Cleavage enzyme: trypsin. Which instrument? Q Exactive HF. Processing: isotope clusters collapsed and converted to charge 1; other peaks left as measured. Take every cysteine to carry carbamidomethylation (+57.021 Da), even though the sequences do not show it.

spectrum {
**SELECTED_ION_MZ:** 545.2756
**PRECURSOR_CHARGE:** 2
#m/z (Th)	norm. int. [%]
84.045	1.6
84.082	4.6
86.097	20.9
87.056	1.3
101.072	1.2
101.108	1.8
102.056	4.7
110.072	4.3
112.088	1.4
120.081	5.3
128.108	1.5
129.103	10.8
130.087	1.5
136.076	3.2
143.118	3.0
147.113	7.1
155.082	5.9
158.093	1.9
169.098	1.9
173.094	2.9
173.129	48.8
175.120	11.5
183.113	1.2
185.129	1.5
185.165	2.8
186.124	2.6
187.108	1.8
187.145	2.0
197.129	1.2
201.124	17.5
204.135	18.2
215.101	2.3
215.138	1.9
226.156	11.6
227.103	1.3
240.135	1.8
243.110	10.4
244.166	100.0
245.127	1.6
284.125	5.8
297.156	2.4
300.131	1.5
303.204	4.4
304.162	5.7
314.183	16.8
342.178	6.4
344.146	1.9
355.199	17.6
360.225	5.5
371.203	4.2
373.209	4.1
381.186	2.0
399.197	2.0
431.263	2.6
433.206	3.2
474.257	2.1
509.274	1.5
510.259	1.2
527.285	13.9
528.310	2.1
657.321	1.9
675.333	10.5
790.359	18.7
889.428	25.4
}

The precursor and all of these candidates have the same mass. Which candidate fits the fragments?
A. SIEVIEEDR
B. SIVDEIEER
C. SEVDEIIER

SIVDEIEER, choice B. Ion matches (b and y): 3 for A, 7 for B and 2 for C.

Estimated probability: 99%
Matched peaks: imm. E-18 (84.045), imm. L/I (86.097), imm. E (102.056), imm. R-17 (112.088), y1-17 (158.093), a2 (173.129), y1 (175.120), b2-18 (183.113), b2 (201.124), y2 (304.162), int(VDE) (344.146), y3 (433.206), y5-18 (657.321), y5 (675.333), y6 (790.359), y7 (889.428)